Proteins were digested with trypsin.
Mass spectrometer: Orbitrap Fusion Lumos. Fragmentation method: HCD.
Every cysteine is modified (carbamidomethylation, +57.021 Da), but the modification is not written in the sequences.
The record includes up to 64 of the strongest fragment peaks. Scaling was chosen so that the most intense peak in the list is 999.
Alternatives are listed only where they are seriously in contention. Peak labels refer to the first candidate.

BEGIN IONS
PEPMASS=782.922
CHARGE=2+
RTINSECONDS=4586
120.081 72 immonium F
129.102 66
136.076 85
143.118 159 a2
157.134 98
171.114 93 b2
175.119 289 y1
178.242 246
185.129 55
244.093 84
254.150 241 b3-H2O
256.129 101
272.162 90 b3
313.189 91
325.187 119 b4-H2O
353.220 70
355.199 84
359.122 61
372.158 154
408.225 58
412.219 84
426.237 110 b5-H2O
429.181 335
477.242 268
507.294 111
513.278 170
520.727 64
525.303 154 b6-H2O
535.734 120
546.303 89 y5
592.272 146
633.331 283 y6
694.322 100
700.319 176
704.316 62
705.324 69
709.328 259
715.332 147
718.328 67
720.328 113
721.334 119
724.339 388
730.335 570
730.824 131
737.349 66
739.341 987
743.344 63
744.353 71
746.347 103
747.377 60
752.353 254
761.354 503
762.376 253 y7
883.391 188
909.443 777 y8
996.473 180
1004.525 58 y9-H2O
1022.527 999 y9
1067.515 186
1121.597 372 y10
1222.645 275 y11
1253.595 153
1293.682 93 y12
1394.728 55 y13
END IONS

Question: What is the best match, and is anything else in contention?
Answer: GITATVIFESSAVNR
Reliability: 99%